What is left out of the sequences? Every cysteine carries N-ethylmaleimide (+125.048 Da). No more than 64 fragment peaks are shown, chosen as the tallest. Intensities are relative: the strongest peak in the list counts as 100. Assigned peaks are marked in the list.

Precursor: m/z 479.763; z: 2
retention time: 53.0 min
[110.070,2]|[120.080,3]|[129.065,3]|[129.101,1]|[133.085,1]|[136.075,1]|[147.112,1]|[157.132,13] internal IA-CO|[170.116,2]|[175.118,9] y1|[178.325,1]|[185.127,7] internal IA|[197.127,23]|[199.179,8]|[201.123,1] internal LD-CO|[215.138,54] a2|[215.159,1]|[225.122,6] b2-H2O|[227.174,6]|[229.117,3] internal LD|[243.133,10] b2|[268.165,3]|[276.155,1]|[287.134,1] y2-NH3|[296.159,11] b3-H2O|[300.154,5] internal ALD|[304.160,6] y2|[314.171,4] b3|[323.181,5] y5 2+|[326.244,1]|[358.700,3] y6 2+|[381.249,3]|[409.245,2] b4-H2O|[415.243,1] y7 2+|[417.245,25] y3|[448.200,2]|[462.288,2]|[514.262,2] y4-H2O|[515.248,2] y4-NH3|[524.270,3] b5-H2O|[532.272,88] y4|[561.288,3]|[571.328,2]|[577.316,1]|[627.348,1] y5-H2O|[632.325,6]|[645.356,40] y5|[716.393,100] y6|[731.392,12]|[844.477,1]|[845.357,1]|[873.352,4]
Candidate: EIALDLER (prob. 0.99)
Elemental formula: C41H71N11O15
Theoretical neutral mass: 957.5131 Da
Neutral mass: 957.511 Da

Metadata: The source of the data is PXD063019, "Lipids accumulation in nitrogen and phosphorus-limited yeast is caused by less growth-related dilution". Organisms in this study: Yarrowia lipolytica and Rhodotorula toruloides. Conditions of this sample: strain: IFO0880; material: cells; method: label-free data-dependent acquisition, Orbitrap Fusion Lumos. Proteins were subjected to digestion with trypsin. MS/MS fragmentation: HCD.